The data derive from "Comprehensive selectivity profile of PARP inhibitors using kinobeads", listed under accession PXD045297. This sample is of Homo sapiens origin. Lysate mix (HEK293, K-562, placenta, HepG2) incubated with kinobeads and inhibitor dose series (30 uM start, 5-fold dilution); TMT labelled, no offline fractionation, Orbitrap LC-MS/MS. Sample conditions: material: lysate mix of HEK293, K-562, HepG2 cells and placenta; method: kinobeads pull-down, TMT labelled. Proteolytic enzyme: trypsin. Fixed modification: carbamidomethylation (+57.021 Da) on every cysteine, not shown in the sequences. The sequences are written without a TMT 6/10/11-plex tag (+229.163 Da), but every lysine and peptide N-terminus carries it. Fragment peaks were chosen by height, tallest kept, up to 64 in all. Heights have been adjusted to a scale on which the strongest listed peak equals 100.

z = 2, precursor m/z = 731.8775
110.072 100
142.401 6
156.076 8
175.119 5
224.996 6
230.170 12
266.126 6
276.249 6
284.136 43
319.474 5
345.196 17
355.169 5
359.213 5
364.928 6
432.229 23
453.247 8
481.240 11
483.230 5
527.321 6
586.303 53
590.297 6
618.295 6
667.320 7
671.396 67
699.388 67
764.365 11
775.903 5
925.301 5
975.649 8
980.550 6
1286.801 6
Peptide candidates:
#1 DSPGIPPSAGAHQ (high)
Bond coverage: 8 of 12 | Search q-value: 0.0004 | Protein: Ribosomal protein S6 kinase alpha-1 (RPS6KA1, Q15418) | Taxon: Homo sapiens | Stretches of unproven order: P3-G4, P7-S8, A9-G10, H12-Q13
Ion assignments: imm. H (110.072); a5 (671.396); b5 (699.388); b4 (586.303); y2 (284.136); b2 (432.229); b1 (345.196); cleaved tag (230.170); internal-PPSAGA (481.240); y8 (764.365); y7 (667.320); y2-H2O (266.126); y3 (355.169); y5 (483.230)